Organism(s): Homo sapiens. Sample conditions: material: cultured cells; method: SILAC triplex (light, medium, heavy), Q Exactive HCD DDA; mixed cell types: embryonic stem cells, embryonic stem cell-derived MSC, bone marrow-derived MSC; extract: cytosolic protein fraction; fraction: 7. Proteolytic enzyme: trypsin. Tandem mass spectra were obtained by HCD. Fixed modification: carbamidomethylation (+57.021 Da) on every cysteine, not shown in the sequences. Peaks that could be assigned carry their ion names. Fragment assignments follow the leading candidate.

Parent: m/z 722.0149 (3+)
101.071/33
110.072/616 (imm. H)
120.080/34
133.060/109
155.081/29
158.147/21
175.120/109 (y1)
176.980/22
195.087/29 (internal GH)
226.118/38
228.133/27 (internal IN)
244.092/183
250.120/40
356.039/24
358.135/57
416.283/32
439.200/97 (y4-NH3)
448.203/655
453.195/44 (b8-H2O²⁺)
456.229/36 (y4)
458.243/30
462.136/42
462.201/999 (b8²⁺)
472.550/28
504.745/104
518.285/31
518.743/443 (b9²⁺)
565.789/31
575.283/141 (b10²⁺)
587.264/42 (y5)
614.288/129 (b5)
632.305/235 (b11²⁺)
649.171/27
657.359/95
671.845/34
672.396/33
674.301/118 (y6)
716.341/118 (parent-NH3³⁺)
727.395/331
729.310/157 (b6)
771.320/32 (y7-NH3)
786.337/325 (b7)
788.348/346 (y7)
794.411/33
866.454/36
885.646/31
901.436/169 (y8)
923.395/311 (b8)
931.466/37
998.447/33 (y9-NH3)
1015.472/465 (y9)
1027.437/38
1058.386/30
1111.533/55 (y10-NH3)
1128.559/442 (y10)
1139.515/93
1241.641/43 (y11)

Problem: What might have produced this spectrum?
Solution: ERNVDDGHIININSMSGHR 0.98

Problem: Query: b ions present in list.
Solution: b5, b6, b7, b8, b9, b10 and b11.

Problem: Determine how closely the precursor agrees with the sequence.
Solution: The m/z should be 722.0153 in theory, so the error is -0.5 ppm.